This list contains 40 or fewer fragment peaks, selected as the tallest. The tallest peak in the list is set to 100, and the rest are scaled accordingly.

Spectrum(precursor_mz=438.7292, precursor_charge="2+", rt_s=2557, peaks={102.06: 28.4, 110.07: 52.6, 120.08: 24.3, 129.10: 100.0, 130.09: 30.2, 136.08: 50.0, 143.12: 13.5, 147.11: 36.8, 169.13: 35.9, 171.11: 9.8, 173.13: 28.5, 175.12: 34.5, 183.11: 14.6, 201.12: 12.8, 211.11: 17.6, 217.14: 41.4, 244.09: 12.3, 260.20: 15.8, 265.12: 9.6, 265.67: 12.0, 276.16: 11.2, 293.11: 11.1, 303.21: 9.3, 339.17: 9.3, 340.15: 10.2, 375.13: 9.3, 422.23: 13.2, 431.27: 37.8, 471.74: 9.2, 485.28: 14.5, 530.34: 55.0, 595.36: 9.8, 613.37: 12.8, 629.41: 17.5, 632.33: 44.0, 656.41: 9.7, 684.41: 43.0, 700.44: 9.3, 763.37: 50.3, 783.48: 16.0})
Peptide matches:
1. IMDQIEK (confident, 98%)
Elemental formula: C37H65N9O13S
Calculated mass: 875.4423 Da
Matched intensity: 36%
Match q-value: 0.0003
Protein match: Rab5 GDP/GTP exchange factor (Rabgef1, Q9JM13)
Protein positions: 207-213
Organism: Mus musculus
Observed mass: 875.444 Da
Ion assignments:
| m/z | ion |
|---|---|
| 102.06 | imm(E) |
| 129.10 | y1-H2O |
| 130.09 | y1-NH3 |
| 147.11 | y1 |
| 217.14 | a2 |
| 276.16 | y2 |
| 375.13 | int. MDQ |
| 632.33 | y5 |
| 763.37 | y6 |
Likely also present: IRELTAVVQKR (3+), giving y1 175.12, y2 303.21, y3 431.27, y4 530.34, b5 613.37, y5 629.41, b6 684.41, y6 700.44, b7 783.48

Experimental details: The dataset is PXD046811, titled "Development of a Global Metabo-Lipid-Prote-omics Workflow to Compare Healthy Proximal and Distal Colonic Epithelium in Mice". Species sampled: Mus musculus. Peptides were generated by digestion with trypsin. Measured on Q Exactive HF-X (HCD).